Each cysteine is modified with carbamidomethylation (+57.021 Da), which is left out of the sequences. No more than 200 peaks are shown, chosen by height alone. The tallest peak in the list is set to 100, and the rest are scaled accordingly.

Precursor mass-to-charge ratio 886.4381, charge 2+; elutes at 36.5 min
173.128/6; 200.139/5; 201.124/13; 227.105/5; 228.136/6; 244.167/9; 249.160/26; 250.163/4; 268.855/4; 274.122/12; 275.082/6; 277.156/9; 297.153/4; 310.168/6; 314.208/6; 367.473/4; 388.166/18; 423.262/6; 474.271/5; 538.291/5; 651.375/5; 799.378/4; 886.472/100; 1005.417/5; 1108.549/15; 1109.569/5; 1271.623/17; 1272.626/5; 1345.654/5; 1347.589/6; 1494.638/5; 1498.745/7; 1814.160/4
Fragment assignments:
423.262 y3 +IYK
538.291 y4 +D
651.375 y5 +L
1108.549 y9
1271.623 y10 +Y
1498.745 y12 +NL
274.122 b2 +IC
388.166 b3 +N
1272.626 y10 M+1
ID: ICNLYNDDLLDIYK, firm
Formula: C79H122N18O26S | Theoretical neutral mass: 1770.8498 Da | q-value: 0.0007 | Residues whose order the peaks leave open: I1-C2, N6-L9, I12-K14

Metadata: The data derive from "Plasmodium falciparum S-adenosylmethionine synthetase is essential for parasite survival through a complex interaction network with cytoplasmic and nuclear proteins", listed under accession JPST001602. Experimental condition: organism: Plasmodium falciparum; strain: NF54; extract: streptavidin pull-down of biotinylated proteins; method: nanoLC-MS/MS Orbitrap Exploris 480 DDA positive mode. Enzymatic digestion was performed using trypsin. Note that fragmentation was by HCD.